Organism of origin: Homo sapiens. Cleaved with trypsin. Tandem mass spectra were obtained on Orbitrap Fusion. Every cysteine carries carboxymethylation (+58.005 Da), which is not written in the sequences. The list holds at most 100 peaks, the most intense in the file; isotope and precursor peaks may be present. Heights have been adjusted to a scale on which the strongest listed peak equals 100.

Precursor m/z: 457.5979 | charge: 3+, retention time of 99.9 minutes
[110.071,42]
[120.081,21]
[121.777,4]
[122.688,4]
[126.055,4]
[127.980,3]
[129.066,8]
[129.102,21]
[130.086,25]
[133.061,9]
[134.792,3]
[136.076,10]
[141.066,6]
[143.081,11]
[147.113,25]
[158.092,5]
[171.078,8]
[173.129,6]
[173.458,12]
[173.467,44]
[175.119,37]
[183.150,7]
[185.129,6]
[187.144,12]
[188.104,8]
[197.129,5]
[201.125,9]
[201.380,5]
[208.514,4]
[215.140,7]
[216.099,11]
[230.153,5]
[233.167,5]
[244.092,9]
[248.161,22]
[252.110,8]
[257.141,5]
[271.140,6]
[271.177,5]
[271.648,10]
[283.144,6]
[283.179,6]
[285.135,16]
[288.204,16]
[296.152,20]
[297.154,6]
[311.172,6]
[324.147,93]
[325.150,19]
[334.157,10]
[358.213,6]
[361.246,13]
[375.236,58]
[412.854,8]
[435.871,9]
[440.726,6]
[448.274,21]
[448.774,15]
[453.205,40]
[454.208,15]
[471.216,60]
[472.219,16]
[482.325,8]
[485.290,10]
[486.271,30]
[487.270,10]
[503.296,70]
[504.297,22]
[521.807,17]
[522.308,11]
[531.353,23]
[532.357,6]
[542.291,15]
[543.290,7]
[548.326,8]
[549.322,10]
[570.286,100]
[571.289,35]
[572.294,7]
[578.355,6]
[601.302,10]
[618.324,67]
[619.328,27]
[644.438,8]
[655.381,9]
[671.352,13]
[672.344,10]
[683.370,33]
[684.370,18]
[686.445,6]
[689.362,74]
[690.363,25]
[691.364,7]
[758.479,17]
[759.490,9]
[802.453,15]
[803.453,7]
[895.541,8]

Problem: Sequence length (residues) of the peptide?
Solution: It contains 12 residues.

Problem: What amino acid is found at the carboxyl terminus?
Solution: K, lysine.

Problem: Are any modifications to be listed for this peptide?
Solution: None.

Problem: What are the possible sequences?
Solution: NTLFHNLGLLTK
P(correct): 0.99

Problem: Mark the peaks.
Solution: 110.071 = imm. H, 120.081 = imm. F, 129.102 = y1-H2O, 130.086 = y1-NH3, 147.113 = y1, 188.104 = a2, 216.099 = b2, 230.153 = y2-H2O, 248.161 = y2, 311.172 = b3-H2O, 361.246 = y3, 440.726 = b8-NH3^2, 448.274 = y8^2, 448.774 = y8^2 isotope, 521.807 = y9^2, 522.308 = y9^2 isotope, 531.353 = y5, 532.357 = y5 isotope, 578.355 = y10^2, 644.438 = y6, 758.479 = y7, 895.541 = y8

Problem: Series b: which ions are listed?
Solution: b2.

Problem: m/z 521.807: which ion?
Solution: What appears at m/z 521.807 is y9^2, namely the last 9 residues (FHNLGLLTK), charge 2+.

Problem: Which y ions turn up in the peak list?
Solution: y1, y2, y3, y5, y6, y7, y8, y9 and y10.

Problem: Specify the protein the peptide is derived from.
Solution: Cell surface hyaluronidase CEMIP2 (CEMIP2, Q9UHN6), residues 615 to 626.